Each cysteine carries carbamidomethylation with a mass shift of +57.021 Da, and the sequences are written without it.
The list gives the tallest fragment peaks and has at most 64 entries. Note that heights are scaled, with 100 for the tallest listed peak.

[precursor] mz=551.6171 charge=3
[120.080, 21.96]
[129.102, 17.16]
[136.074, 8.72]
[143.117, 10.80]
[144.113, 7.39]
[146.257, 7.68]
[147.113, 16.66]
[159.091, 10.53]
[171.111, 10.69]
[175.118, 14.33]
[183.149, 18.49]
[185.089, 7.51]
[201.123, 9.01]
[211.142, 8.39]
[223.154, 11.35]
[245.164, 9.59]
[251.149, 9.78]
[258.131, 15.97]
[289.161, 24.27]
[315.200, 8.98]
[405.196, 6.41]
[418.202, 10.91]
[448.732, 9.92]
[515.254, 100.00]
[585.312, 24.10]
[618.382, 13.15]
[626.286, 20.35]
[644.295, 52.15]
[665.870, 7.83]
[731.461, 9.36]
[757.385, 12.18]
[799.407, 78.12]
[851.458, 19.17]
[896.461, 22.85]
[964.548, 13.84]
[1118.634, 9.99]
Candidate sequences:
1. WRLEVDPIEPENR	almost certain, 99%
Formula: C73H113N21O23
Monoisotopic mass: 1651.8318 Da
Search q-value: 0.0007
Protein match: Glycogen [starch] synthase (gsy-1, Q9U2D9)
Residues: 90-102
Organism: Caenorhabditis elegans
Order not shown by the fragments: W1-E4, V5-D6
Peak assignments:
159.091	immonium W
175.118	y1
183.149	int. PI-CO
211.142	int. PI
258.131	y4++
289.161	y2
418.202	y3
448.732	b7++
515.254	y4
585.312	b4
626.286	y5-H2O
644.295	y5
757.385	y6
799.407	b6
896.461	b7

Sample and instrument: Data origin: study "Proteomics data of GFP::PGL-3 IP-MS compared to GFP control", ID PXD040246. Origin (species): Caenorhabditis elegans. Sample details: material: embryos; treatment: heat stress (26 °C); extract: GFP-Trap immunoprecipitation. Proteins were proteolysed with trypsin. Acquired on Orbitrap Exploris 480 with HCD.